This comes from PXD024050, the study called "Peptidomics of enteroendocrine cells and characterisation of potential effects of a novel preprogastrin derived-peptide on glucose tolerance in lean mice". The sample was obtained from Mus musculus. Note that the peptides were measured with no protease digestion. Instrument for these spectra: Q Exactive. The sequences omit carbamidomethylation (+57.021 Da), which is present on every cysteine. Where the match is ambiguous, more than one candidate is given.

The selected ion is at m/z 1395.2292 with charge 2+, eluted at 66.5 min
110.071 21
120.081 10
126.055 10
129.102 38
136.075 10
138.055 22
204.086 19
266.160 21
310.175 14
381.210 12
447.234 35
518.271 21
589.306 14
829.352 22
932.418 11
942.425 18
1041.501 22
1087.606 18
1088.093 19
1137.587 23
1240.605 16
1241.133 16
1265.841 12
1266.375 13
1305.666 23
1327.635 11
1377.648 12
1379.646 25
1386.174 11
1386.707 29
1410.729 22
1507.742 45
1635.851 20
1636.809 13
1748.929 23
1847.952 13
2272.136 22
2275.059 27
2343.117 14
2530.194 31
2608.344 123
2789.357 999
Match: LEEEDNVLVLKKSNFEEALAAHKY, probability 0.90
Chemical formula: C125H197N31O41
Monoisotopic mass: 2788.4283 Da
Precursor mass error: +5.6 ppm
Intensity explained: 27%
Bond coverage: 12 of 23
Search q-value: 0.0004
Source protein: Protein disulfide-isomerase (P4hb, P09103)
Protein positions: 22-45
Neutral mass: 2788.444 Da
Order taken from the database: L1-D5, N6-V7, S13-L19
Peak identities:
110.071 Imm-H
120.081 Imm-F
136.075 Imm-Y
310.175 y2
447.234 y3
518.271 y4
589.306 y5
829.352 b7
942.425 b8
1041.501 b9
1087.606 y19^2
1240.605 b22^2
1379.646 y12
1386.707 prec-17^2
1507.742 y13
1635.851 y14
1748.929 y15
2272.136 b20
2608.344 b23